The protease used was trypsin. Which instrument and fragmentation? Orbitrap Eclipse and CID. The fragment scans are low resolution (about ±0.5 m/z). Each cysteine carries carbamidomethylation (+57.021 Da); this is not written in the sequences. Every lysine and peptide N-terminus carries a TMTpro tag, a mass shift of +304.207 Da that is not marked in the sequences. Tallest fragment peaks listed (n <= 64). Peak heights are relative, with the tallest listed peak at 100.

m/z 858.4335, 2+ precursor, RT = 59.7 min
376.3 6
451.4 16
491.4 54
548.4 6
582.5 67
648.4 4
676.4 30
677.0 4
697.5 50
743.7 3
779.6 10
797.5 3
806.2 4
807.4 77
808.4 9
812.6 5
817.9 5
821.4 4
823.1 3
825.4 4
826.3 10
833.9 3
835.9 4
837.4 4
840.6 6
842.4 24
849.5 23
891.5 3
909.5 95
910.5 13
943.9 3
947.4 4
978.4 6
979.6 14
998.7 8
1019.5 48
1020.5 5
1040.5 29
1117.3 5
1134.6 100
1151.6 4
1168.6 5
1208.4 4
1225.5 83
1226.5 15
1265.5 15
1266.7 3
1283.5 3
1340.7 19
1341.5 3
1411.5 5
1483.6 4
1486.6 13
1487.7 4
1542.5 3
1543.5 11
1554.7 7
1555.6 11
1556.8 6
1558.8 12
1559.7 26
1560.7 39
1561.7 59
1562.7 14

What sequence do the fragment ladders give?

At charge 2+, a precursor m/z of 858.4335 gives a neutral mass of 1714.852 Da.

The y ladder begins at 19.018 (water plus a proton) and is read from the C-terminus:
y1 451.4: +432.4 = K(+304.21)
y2 582.5: +131.1 = M
y3 697.5: +115.0 = D
y4 812.6: +115.1 = D
y5 909.5: +96.9 = P
y6 1040.5: +131.0 = M
y7 1168.6: +128.1 = Q
y8 1225.5: +56.9 = G
y9 1340.7: +115.2 = D
Step from the last y ion to MH+: 375.2 = A with the terminal +304.21

Take a proton (1.007) as the start and read the b series from the N-terminus:
b1 376.3: +375.3 = A with the terminal +304.21
b2 491.4: +115.1 = D
b3 548.4: +57.0 = G
b4 676.4: +128.0 = Q
b5 807.4: +131.0 = M
b7 1019.5: +212.1 = possibly D + P, or L/I + V (order not shown)
b8 1134.6: +115.1 = D
b9 1265.5: +130.9 = M
What remains between the final b ion and the whole peptide (MH+, less water)? 432.3 = K(+304.21)

For the matched peptide, ADGQMPDDMK, the calculated mass is 1714.852 Da.

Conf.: confident, 99%
Fragment assignments:
376.3  b1
451.4  y1
491.4  b2
548.4  b3
582.5  y2
648.4  a4
676.4  b4
697.5  y3
807.4  b5
808.4  b5 isotope
812.6  y4
849.5  parent-H2O++
891.5  y5-H2O
909.5  y5
910.5  y5 isotope
1019.5  b7
1020.5  b7 isotope
1040.5  y6
1134.6  b8
1151.6  y7-NH3
1168.6  y7
1225.5  y8
1226.5  y8 isotope
1265.5  b9
1266.7  b9 isotope
1340.7  y9
1341.5  y9 isotope